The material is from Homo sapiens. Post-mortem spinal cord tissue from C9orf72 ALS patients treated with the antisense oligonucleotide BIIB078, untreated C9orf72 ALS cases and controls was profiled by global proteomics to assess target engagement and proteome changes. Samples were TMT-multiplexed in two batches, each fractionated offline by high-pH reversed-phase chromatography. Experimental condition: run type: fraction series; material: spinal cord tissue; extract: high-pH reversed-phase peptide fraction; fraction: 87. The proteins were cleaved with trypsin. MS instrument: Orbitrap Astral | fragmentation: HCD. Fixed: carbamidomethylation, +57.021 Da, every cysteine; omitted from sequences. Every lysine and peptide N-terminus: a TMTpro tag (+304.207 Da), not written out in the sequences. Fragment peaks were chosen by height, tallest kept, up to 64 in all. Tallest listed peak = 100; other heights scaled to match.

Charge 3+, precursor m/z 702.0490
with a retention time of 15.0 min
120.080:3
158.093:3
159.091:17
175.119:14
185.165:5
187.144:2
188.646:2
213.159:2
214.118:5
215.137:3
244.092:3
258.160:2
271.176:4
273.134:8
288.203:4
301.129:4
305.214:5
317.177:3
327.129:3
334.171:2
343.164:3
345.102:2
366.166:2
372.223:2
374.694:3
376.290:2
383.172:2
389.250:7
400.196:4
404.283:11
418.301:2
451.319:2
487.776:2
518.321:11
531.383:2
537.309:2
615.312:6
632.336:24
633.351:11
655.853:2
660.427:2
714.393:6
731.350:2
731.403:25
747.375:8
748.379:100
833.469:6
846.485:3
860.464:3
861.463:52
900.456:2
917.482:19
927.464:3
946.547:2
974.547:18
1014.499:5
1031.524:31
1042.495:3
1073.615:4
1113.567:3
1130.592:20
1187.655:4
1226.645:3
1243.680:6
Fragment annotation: 158.09 -> y1-17, 159.09 -> imm. W, 175.12 -> y1, 185.17 -> int. IV-28, 187.14 -> int. TL-28, 213.16 -> int. IV, 214.12 -> int. VN, 215.14 -> int. TL, 244.09 -> int. NE, 271.18 -> y2-17, 273.13 -> int. NW-28, 288.20 -> y2, 301.13 -> int. NW, 305.21 -> intact tag, 345.10 -> int. NDD, 372.22 -> y3-17, 376.29 -> a1, 389.25 -> y3, 400.20 -> int. VNW, 404.28 -> b1, 518.32 -> b2, 615.31 -> y5-17, 632.34 -> y5, 633.35 -> b3, 731.35 -> b4-17, 731.40 -> y6, 748.38 -> b4, 833.47 -> a5, 861.46 -> b5, 900.46 -> y7-17, 917.48 -> y7, 946.55 -> a6, 974.55 -> b6, 1014.50 -> y8-17, 1031.52 -> y8, 1073.62 -> b7, 1113.57 -> y9-17, 1130.59 -> y9, 1187.66 -> b8, 1226.65 -> y10-17, 1243.68 -> y10
Potential peptides:
1. VNDDIIVNWVNETLR (confidence 99%)
Mods: only the fixed ones
Elemental formula: C87[13C]7H151N23[15N]2O29
Calculated monoisotopic mass: 2103.1285 Da
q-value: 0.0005
Organism: Homo sapiens
Neutral mass: 2103.125 Da
Order not fixed by the main ion series: N11-E12